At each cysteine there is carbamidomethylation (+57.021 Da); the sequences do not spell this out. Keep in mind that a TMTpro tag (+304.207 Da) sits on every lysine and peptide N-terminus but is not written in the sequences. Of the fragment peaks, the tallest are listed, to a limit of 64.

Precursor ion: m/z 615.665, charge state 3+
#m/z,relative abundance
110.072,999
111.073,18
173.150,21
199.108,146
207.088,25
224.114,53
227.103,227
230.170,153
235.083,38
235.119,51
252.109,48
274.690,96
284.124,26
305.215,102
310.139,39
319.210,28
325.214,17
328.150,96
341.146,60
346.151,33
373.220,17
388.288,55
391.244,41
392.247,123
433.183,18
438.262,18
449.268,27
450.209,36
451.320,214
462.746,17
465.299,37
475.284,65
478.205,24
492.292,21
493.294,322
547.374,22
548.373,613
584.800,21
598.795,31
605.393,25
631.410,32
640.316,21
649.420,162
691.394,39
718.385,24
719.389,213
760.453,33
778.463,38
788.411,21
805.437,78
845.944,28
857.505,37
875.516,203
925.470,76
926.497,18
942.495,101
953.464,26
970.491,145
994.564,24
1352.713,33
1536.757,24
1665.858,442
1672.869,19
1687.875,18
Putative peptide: STPENHPETPK
Est. probability: 0.90
Monoisotopic mass: 1843.9925 Da
Bond coverage: 8 of 10
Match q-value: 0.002
Species: Homo sapiens
Neutral mass: 1843.973 Da
Order taken from the database: P3-E4, N5-H6
Fragment assignments: Imm-H (110.072); Imm-H iso1 (111.073); int(TP) (199.108); int(NH-CO) (224.114); int(PE) (227.103); int(HP) (235.119); int(NH) (252.109); y2(2+) (274.690); cleaved tag (305.215); int(TPE-H2O) (310.139); y3(2+) (325.214); int(TPE) (328.150); int(PEN) (341.146); b1 (392.247); y5(2+) (438.262); y1 (451.320); a2 (465.299); b2-H2O (475.284); int(PENH) (478.205); b2 (493.294); y2 (548.373); b8(2+) (598.795); y3-H2O (631.410); b9-H2O(2+) (640.316); y3 (649.420); a4 (691.394); y10-H2O(2+) (718.385); b4 (719.389); y4-H2O (760.453); y4 (778.463); y5-H2O (857.505); y5 (875.516); a6 (942.495); b6-NH3 (953.464); b6 (970.491); y6-H2O (994.564); y9 (1352.713)

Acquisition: Origin (species): Homo sapiens. The sample: strain: HepaRG. The digest was prepared with trypsin.